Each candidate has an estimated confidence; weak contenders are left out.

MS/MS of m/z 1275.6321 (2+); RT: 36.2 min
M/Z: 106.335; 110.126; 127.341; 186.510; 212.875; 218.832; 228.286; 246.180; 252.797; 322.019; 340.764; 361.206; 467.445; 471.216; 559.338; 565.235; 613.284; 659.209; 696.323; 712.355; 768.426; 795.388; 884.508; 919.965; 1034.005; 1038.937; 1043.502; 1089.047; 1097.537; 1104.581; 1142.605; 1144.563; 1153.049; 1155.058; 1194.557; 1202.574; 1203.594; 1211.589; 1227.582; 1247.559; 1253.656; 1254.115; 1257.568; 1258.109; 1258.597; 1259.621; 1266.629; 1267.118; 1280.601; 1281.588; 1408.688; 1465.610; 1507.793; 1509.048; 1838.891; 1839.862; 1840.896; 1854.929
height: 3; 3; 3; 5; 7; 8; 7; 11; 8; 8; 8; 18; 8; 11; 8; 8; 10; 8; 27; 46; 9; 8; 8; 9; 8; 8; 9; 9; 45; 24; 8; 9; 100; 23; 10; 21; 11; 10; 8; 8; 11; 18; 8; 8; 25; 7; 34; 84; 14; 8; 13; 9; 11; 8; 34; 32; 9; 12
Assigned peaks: y2+ (246.180), y3+ (361.206), internal-DQQV (471.216), b5+ (613.284), y6+ (696.323), b6+ (712.355), y7+ (795.388), y16++ (919.965), b9+ (1043.502), y19-NH3++ (1089.047), y19++ (1097.537), b10+ (1142.605), b20++ (1153.049), y20++ (1155.058), b21++ (1202.574), b11-NH3+ (1253.656), precursor-H2O++ (1266.629), precursor-NH3++ (1267.118), y11+ (1280.601), y12+ (1408.688), y16+ (1838.891), b16+ (1854.929)
Suggested sequence: LQDQQVPYAVKGNQWVGYDDVK (confidence 99%)
Chemical formula: C115H172N30O36
Share of listed intensity explained: 62%
Precursor neutral mass: 2549.250 Da
Residues whose order the peaks leave open: L1-Q2, P7-A9, G12-W15, G17-D19

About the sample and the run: The sample: run type: standard. The technique used to fragment the peptides was HCD. Origin: chemical peptide synthesis.